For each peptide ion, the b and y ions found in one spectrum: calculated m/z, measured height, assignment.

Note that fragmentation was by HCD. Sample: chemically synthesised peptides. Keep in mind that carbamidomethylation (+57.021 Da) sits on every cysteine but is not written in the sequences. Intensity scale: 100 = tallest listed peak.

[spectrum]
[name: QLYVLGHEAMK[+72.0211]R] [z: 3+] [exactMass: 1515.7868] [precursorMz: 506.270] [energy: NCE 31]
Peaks
mz 175.119 abund 8 [y1] | mz 242.150 abund 4 [b2] | mz 289.160 abund 1 [y4++]
mz 375.235 abund 4 [y2] | mz 405.213 abund 1 [b3] | mz 422.211 abund 22 [y6++]
mz 450.721 abund 19 [y7++] | mz 504.282 abund 1 [b4] | mz 507.263 abund 100 [y8++]
mz 556.798 abund 13 [y9++] | mz 571.787 abund 1 [b10++] | mz 577.313 abund 20 [y4]
mz 638.329 abund 13 [y10++] | mz 671.845 abund 1 [b11++] | mz 694.871 abund 1 [y11++]
mz 706.355 abund 21 [y5] | mz 843.414 abund 5 [y6] | mz 900.436 abund 11 [y7]
mz 1013.520 abund 6 [y8] | mz 1112.588 abund 1 [y9] | mz 1275.651 abund 1 [y10]

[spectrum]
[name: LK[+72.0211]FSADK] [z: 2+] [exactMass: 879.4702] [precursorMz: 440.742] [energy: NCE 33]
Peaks
mz 147.113 abund 50 [y1] | mz 262.140 abund 40 [y2] | mz 284.142 abund 6 [y5++]
mz 310.176 abund 1 [b5++] | mz 314.207 abund 27 [b2] | mz 333.177 abund 31 [y3]
mz 384.200 abund 6 [y6++] | mz 420.209 abund 51 [y4] | mz 461.276 abund 4 [b3]
mz 567.277 abund 100 [y5] | mz 767.393 abund 57 [y6]

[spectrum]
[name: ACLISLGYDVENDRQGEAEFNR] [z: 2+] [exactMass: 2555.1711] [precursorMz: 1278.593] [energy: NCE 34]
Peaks
mz 175.119 abund 20 [y1] | mz 232.075 abund 39 [b2] | mz 289.162 abund 4 [y2]
mz 345.159 abund 41 [b3] | mz 436.230 abund 21 [y3] | mz 565.273 abund 5 [y4]
mz 636.310 abund 19 [y5] | mz 668.305 abund 13 [y11++] | mz 782.361 abund 100 [y13++]
mz 822.374 abund 6 [y7] | mz 839.874 abund 5 [y14++] | mz 949.917 abund 7 [y16++]
mz 950.433 abund 19 [y8] | mz 1106.517 abund 20 [y19++] | mz 1106.534 abund 20 [y9]
mz 1920.876 abund 6 [b17]

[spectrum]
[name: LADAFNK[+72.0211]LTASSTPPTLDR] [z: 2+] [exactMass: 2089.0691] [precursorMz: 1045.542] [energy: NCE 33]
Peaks
mz 175.119 abund 35 [y1] | mz 185.128 abund 8 [b2] | mz 290.146 abund 7 [y2]
mz 300.155 abund 25 [b3] | mz 371.193 abund 6 [b4] | mz 403.230 abund 7 [y3]
mz 518.261 abund 4 [b5] | mz 601.330 abund 17 [y5] | mz 698.383 abund 100 [y6]
mz 799.431 abund 16 [y7] | mz 832.420 abund 12 [b7] | mz 886.463 abund 24 [y8]
mz 973.495 abund 49 [y9] | mz 1044.532 abund 43 [y10] | mz 1046.552 abund 8 [b9]
mz 1145.580 abund 95 [y11] | mz 1258.664 abund 62 [y12] | mz 1458.780 abund 19 [y13]
mz 1572.823 abund 21 [y14] | mz 1719.891 abund 5 [y15]

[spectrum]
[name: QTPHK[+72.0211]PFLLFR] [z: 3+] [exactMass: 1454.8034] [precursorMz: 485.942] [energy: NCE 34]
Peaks
mz 175.119 abund 40 [y1] | mz 230.114 abund 4 [b2] | mz 322.187 abund 25 [y2]
mz 396.742 abund 6 [y6++] | mz 435.271 abund 71 [y3] | mz 464.225 abund 14 [b4]
mz 548.355 abund 54 [y4] | mz 565.329 abund 5 [y8++] | mz 613.856 abund 6 [y9++]
mz 695.424 abund 30 [y5] | mz 792.477 abund 100 [y6] | mz 992.593 abund 18 [y7]

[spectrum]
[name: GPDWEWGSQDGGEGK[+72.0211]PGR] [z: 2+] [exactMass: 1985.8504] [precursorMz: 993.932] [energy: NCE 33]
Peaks
mz 155.081 abund 7 [b2] | mz 175.119 abund 35 [y1] | mz 232.140 abund 4 [y2]
mz 270.108 abund 4 [b3] | mz 715.373 abund 100 [y6] | mz 772.395 abund 8 [y7]

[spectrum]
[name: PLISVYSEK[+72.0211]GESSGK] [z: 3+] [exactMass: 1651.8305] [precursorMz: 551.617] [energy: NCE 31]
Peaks
mz 147.113 abund 20 [y1] | mz 204.134 abund 17 [y2] | mz 211.144 abund 35 [b2]
mz 291.166 abund 13 [y3] | mz 324.228 abund 18 [b3] | mz 378.198 abund 30 [y4]
mz 382.693 abund 18 [y7++] | mz 411.260 abund 14 [b4] | mz 447.214 abund 2 [y8++]
mz 490.730 abund 3 [y9++] | mz 507.241 abund 11 [y5] | mz 510.329 abund 17 [b5]
mz 564.262 abund 100 [y6] | mz 572.262 abund 1 [y10++] | mz 621.796 abund 1 [y11++]
mz 673.392 abund 9 [b6] | mz 760.424 abund 3 [b7] | mz 764.378 abund 44 [y7]
mz 778.396 abund 2 [y14++] | mz 889.467 abund 6 [b8] | mz 893.421 abund 12 [y8]
mz 980.453 abund 21 [y9] | mz 1143.516 abund 2 [y10]

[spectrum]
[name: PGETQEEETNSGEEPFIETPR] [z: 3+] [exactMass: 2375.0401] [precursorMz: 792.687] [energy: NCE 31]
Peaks
mz 155.081 abund 19 [b2] | mz 175.119 abund 83 [y1] | mz 272.172 abund 32 [y2]
mz 284.124 abund 49 [b3] | mz 308.177 abund 3 [y5++] | mz 373.219 abund 18 [y3]
mz 430.237 abund 45 [y7++] | mz 494.759 abund 4 [y8++] | mz 502.262 abund 46 [y4]
mz 513.230 abund 14 [b5] | mz 615.346 abund 64 [y5] | mz 631.307 abund 2 [y11++]
mz 642.273 abund 18 [b6] | mz 688.328 abund 3 [y12++] | mz 762.414 abund 27 [y6]
mz 771.316 abund 21 [b7] | mz 803.373 abund 4 [y14++] | mz 859.467 abund 100 [y7]
mz 900.358 abund 31 [b8] | mz 988.510 abund 13 [y8] | mz 1001.406 abund 21 [b9]
mz 1117.552 abund 1 [y9] | mz 1174.574 abund 23 [y10] | mz 1261.606 abund 1 [y11]
mz 1375.649 abund 1 [y12] | mz 1388.545 abund 1 [b13] | mz 1517.587 abund 1 [b14]

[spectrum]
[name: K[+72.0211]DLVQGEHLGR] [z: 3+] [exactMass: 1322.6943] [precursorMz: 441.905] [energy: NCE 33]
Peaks
mz 175.119 abund 59 [y1] | mz 232.140 abund 34 [y2] | mz 241.645 abund 26 [y4++]
mz 316.150 abund 48 [b2] | mz 334.677 abund 15 [y6++] | mz 345.224 abund 40 [y3]
mz 398.707 abund 13 [y7++] | mz 429.234 abund 35 [b3] | mz 448.241 abund 18 [y8++]
mz 482.283 abund 48 [y4] | mz 504.783 abund 5 [y9++] | mz 528.303 abund 6 [b4]
mz 562.296 abund 8 [y10++] | mz 611.326 abund 10 [y5] | mz 668.347 abund 100 [y6]
mz 796.406 abund 91 [y7] | mz 895.474 abund 27 [y8]

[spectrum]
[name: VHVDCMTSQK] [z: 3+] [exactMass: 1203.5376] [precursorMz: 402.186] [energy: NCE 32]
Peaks
mz 147.113 abund 44 [y1] | mz 226.119 abund 7 [b4++] | mz 232.129 abund 1 [y4++]
mz 237.135 abund 46 [b2] | mz 275.171 abund 20 [y2] | mz 306.134 abund 10 [b5++]
mz 336.203 abund 18 [b3] | mz 362.203 abund 45 [y3] | mz 377.665 abund 1 [y6++]
mz 422.178 abund 5 [b7++] | mz 451.230 abund 22 [b4] | mz 463.251 abund 100 [y4]
mz 529.723 abund 1 [b9++] | mz 594.292 abund 11 [y5] | mz 611.261 abund 66 [b5]
mz 742.301 abund 11 [b6]